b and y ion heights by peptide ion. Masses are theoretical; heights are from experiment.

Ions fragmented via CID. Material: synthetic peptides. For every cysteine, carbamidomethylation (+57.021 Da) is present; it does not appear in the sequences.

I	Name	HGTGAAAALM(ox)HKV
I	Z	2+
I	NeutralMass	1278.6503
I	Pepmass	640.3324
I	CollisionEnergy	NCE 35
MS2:
195.088 <107> "b2"
246.181 <69> "y2"
248.119 <32> "b6^2"
296.135 <27> "b3"
319.156 <12> "b8^2"
353.157 <7> "b4"
383.240 <96> "y3"
393.221 <10> "y7^2"
424.194 <111> "b5"
428.739 <11> "y8^2"
449.216 <7> "b10^2"
464.258 <49> "y9^2"
495.231 <155> "b6"
517.745 <74> "b11^2"
530.276 <219> "y4"
543.292 <67> "y11^2"
566.268 <172> "b7"
571.803 <430> "y12^2"
581.793 <1000> "b12^2"
714.397 <106> "y6"
750.389 <172> "b9"
785.434 <101> "y7"
856.471 <130> "y8"
897.425 <223> "b10"
927.508 <27> "y9"
984.530 <127> "y10"
1034.484 <136> "b11"
1085.577 <214> "y11"
1142.599 <67> "y12"
$$$$

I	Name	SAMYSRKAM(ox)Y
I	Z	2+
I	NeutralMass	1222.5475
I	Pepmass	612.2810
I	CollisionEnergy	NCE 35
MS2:
182.081 <18> "y1"
290.117 <112> "b3"
329.117 <134> "y2"
342.679 <3> "y5^2"
348.660 <2> "b6^2"
386.195 <54> "y6^2"
400.154 <66> "y3"
412.708 <14> "b7^2"
448.226 <220> "b8^2"
453.180 <44> "b4"
467.726 <326> "y7^2"
521.744 <412> "b9^2"
528.249 <97> "y4"
533.246 <1000> "y8^2"
540.212 <14> "b5"
568.765 <177> "y9^2"
684.350 <102> "y5"
696.313 <144> "b6"
771.382 <466> "y6"
824.408 <400> "b7"
895.445 <380> "b8"
934.445 <436> "y7"
1042.481 <7> "b9"
1065.486 <164> "y8"
1136.523 <2> "y9"
$$$$

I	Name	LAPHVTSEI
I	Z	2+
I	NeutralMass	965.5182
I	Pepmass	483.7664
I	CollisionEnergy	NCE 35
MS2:
185.128 <303> "b2"
210.124 <1> "b4^2"
259.658 <2> "b5^2"
261.145 <46> "y2"
282.181 <1> "b3"
310.182 <4> "b6^2"
343.179 <1> "y6^2"
348.177 <109> "y3"
353.698 <14> "b7^2"
391.706 <278> "y7^2"
418.219 <721> "b8^2"
419.240 <78> "b4"
427.224 <70> "y8^2"
449.224 <148> "y4"
518.309 <219> "b5"
548.293 <67> "y5"
619.356 <245> "b6"
685.352 <12> "y6"
706.388 <133> "b7"
782.404 <1000> "y7"
835.431 <905> "b8"
853.441 <60> "y8"
$$$$